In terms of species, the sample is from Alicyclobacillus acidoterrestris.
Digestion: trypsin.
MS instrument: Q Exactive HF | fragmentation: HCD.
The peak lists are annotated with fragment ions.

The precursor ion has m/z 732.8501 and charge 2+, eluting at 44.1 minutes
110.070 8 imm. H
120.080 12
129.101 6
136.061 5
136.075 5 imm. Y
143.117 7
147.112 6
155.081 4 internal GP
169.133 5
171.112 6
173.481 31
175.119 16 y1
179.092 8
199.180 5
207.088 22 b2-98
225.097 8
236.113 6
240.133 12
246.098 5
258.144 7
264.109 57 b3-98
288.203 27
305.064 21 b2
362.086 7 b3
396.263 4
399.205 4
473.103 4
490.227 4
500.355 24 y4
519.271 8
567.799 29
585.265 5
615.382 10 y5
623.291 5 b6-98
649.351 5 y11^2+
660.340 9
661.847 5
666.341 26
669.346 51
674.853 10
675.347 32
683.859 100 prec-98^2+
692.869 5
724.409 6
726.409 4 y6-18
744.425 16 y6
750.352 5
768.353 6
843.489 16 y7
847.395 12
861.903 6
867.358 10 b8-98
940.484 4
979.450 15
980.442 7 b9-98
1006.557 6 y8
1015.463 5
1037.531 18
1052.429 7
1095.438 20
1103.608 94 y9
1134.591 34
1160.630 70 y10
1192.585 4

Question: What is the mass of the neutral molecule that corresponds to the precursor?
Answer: The neutral mass is 1463.686 Da, from (m/z − 1.00728) × 2.

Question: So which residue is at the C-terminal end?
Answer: It is arginine (R).

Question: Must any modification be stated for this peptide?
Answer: Yes. Reportable: phosphorylation on S1.

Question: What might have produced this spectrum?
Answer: {"S[Phospho]HGPYVEDLLVR": "high"}

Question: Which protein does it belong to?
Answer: M42 family metallopeptidase (K1I37_07560, T0CZE1), residues 2 to 13.

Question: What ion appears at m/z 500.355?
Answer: m/z 500.355 corresponds to y4, i.e. the last 4 residues (LLVR), charge 1+.

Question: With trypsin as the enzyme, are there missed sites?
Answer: Missed cleavages: none.